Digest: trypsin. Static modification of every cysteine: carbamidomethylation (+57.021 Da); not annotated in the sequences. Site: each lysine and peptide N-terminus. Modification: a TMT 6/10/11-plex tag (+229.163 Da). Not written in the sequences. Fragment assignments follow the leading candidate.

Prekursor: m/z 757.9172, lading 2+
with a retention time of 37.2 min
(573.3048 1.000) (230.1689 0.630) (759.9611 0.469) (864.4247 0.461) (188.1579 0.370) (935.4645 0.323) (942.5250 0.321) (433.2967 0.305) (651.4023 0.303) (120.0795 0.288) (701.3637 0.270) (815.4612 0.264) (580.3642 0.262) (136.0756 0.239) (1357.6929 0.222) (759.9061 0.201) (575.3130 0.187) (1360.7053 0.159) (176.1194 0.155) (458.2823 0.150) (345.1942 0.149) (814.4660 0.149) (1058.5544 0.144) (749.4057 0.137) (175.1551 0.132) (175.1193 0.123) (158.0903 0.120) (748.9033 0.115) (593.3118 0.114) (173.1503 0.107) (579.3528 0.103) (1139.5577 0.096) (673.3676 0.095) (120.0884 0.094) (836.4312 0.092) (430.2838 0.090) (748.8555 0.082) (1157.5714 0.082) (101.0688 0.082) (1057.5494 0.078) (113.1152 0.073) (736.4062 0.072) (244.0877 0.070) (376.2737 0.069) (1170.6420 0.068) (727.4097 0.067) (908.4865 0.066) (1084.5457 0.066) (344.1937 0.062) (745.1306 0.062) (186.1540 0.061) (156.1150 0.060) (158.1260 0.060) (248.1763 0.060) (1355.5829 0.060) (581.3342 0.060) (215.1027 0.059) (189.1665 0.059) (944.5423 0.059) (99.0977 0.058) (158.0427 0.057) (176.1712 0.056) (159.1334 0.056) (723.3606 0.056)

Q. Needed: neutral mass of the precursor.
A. 1513.820 Da, where the mass equals 2 times (m/z − 1.00728).

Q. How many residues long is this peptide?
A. 9 amino acid residues.

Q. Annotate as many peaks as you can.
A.
mz,ion
376.2737,y1
433.2967,y2
580.3642,y3
651.4023,y4
814.4660,y5
942.5250,y6
1057.5494,y7
1170.6420,y8
345.1942,b1
458.2823,b2
573.3048,b3
701.3637,b4
864.4247,b5
935.4645,b6
1139.5577,b8
430.2838,a2
673.3676,a4
836.4312,a5
748.9033,parent-H2O++
749.4057,parent-NH3++
120.0795,immonium F
136.0756,immonium Y
230.1689,tag ion

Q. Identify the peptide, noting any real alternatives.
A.
- DLDQYAFGK - 99%

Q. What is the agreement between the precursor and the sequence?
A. Compared with the calculated m/z (757.9164), the error amounts to +1.1 ppm.